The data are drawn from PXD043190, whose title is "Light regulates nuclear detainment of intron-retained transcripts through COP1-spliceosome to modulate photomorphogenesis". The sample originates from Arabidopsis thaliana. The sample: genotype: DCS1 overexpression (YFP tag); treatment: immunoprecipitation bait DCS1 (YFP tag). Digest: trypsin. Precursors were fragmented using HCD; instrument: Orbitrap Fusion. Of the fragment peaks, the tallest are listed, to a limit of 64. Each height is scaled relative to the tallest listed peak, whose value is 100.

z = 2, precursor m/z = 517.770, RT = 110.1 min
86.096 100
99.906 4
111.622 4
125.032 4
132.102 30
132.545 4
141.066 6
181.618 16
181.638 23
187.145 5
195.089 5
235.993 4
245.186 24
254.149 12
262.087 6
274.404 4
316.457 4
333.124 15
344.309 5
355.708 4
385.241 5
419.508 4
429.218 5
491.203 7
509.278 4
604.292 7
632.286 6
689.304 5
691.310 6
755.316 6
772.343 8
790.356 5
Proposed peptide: ANM[Oxidation]WLGTLL 99%
Mods: oxidation on M3; Calculated mass: 1033.5267 Da; Intensity explained: 61%; Bonds covered: 5 of 8; Observed mass: 1033.525 Da; Specificity: one end was not made by the enzyme; Residues whose order the peaks leave open: A1-M3, W4-L5
Fragment matches: immonium L/I at 86.096, y1 at 132.102, y2 at 245.186, int NM[Oxidation] at 262.087, b3 at 333.124, y4-H2O at 385.241, a5 at 604.292, b5 at 632.286, b6 at 689.304, b7-H2O at 772.343, b7 at 790.356